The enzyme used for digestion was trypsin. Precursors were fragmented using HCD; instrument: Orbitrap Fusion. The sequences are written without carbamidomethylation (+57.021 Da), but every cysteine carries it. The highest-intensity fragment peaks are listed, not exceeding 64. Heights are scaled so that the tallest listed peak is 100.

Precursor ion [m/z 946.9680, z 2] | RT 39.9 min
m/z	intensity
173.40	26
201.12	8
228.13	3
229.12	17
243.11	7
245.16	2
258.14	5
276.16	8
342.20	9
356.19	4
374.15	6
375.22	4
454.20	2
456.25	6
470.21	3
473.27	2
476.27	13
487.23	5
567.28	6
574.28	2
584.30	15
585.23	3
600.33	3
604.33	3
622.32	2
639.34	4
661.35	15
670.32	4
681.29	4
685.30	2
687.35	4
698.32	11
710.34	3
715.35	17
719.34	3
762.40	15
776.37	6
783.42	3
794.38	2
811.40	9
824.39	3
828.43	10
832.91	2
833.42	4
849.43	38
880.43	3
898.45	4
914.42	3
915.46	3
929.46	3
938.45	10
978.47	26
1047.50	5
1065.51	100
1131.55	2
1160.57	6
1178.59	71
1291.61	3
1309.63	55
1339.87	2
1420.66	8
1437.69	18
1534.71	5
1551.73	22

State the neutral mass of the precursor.
Subtract 1.00728 from the m/z and multiply the result by 2: 1891.921 Da.

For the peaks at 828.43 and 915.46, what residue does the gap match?
The observed gap, 87.03, agrees with the residue mass of serine (S), 87.03.

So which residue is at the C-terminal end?
Residue: lysine (K).

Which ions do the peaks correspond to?
201.12 is a2, 228.13 is internal LN, 229.12 is b2, 243.11 is internal NQ, 258.14 is y2-H2O, 276.16 is y2, 342.20 is b3, 356.19 is internal LNQ, 374.15 is internal NQM, 375.22 is y3, 456.25 is b4, 476.27 is y4, 487.23 is internal LNQM, 567.28 is b5-NH3, 584.30 is b5, 604.33 is y5, 661.35 is y6, 687.35 is a6, 698.32 is b6-NH3, 710.34 is y13-H2O++, 715.35 is b6, 762.40 is y7, 776.37 is y14++, 811.40 is b7-NH3, 824.39 is y15-NH3++, 828.43 is b7, 832.91 is y15++, 833.42 is y15++ 13C, 849.43 is y8, 915.46 is b8, 938.45 is p-NH3++, 978.47 is y9, 1047.50 is y10-H2O, 1065.51 is y10, 1131.55 is b10, 1160.57 is y11-H2O, 1178.59 is y11, 1291.61 is y12-H2O, 1309.63 is y12, 1420.66 is y13-NH3, 1437.69 is y13, 1534.71 is y14-NH3, 1551.73 is y14

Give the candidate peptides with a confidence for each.
DLLNQMLSESTGQTVEK
Probability correct: 0.99

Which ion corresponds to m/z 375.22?
The m/z 375.22 peak is y3, meaning the last 3 residues (VEK), charge 1+.

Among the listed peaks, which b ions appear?
b2, b3, b4, b5, b6, b7, b8 and b10.

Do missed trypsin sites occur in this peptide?
There are none.